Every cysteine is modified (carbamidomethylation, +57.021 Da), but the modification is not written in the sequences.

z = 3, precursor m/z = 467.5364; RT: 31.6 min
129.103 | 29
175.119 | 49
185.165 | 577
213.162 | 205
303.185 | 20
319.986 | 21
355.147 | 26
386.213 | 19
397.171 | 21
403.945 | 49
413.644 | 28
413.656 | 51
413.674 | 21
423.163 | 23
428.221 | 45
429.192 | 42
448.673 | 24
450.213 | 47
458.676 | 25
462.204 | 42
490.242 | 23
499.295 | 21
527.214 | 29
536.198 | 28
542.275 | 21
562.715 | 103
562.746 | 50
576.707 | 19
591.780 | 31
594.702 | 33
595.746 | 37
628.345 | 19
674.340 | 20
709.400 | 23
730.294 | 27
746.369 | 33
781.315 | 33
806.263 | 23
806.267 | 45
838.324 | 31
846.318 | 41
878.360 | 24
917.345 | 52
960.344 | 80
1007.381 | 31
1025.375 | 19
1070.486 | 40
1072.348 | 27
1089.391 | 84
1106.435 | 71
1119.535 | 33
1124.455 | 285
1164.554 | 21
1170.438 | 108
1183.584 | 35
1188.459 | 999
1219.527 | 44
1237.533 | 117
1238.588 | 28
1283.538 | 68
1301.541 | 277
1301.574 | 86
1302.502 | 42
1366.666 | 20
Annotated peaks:
ion	m/z
y1 +R	175.119
y2 +Q	303.185
y3 +M(ox)	450.213
y5 +E(ca)I	730.294
y6++ +D	423.163
y7 +D	960.344
y8 +E	1089.391
y9 +V	1188.459
y10 +L	1301.541
b2 +VL	213.162
b7	838.324
y6-CH4SO	781.315
y8-NH3	1072.348
y8-H2O++	536.198
y9-CH4SO	1124.455
y9-H2O	1170.438
y10-H2O	1283.538
a2	185.165
Interpretation: VLVEDDEIM(ox)QR + a calcium ion in place of two protons (+37.947 Da) (site open) (prob. 0.90)
Precursor neutral mass: 1399.587 Da

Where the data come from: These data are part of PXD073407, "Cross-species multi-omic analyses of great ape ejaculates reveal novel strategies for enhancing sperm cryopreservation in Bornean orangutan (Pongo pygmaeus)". Species listed for the study: Pan troglodytes and Pongo pygmaeus. Experimental condition: material: seminal plasma. The protease here was trypsin. Instrument: Orbitrap Fusion.